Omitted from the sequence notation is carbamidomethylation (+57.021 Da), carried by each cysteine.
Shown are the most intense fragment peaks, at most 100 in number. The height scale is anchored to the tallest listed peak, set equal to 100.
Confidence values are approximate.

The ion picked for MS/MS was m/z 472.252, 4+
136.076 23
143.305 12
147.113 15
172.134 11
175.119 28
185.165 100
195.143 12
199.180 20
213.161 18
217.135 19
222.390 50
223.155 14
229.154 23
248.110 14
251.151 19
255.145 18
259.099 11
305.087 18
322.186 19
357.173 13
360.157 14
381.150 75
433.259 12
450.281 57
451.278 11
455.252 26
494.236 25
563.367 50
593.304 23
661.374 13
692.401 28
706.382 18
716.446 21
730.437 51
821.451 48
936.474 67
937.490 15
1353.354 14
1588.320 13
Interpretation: IVLHGADPFDEEIFRK
Confidence: 99%
Modifications: none | Formula: C87H132N22O25 | Theoretical neutral mass: 1884.9734 Da | Backbone bonds with an ion: 8 of 15 | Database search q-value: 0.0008 | Organism: Sordaria macrospora | Observed mass: 1884.979 Da | Residues the ladder does not order: I1-V2, L3-D7, P8-F9, F14-R15
Peak identities:
m/z 185.165: a2
m/z 381.150: int(HGAD)
m/z 936.474: y7
m/z 450.281: y3
m/z 563.367: y4
m/z 821.451: y6
m/z 692.401: y5
m/z 251.151: int(LH)
m/z 217.135: y3-17(2+)
m/z 213.161: b2
m/z 706.382: b7
m/z 147.113: y1
m/z 360.157: int(DPF)
m/z 223.155: int(LH-28)
m/z 433.259: y3-17

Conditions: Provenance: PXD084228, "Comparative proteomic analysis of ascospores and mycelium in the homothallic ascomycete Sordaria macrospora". The analysed material came from Sordaria macrospora. Recorded for this sample: genotype: wild type; medium: SWG medium. Proteins were cut into peptides with trypsin. How were the spectra acquired? On Q Exactive HF, using HCD.